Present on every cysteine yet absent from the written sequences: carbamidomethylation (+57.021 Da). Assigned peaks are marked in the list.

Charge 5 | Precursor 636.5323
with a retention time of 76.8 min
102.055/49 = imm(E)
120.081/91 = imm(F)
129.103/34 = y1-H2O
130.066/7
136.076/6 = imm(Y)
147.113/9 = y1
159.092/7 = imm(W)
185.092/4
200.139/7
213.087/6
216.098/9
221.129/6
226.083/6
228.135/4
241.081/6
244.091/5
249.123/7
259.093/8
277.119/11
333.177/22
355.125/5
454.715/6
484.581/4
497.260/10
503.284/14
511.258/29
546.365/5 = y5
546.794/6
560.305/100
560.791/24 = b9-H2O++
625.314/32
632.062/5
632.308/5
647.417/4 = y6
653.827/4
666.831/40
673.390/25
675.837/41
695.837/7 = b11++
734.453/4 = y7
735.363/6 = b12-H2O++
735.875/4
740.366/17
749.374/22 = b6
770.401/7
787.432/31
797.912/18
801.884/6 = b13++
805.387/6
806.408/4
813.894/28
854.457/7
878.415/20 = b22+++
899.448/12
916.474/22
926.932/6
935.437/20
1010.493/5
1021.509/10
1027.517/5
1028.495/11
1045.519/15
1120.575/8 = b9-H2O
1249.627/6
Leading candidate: KLETYNIFEHDPDFKNPIGWSTAVTKK
Confidence: 90%
Other possibilities: n/a
Mods: none; Mass error: +3.7 ppm; Bond coverage: 7 of 26; Measured neutral mass: 3177.625 Da
Likely also present: TNKPHESNIVETFEENLGGIGEK, charge 4, m/z 636.32; its peaks: 216.098 (b2), 333.177 (y3), 503.284 (y5), 560.305 (y6), 673.390 (y7), 787.432 (y8), 916.474 (y9), 1021.509 (b9), 1045.519 (y10), 1249.627 (b11)

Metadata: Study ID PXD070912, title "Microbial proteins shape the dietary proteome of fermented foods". Sample details: material: tempeh; extract: SDS lysate, S-Trap tryptic peptides. Proteins were subjected to digestion with trypsin. Data were collected with HCD fragmentation on Orbitrap Exploris 480.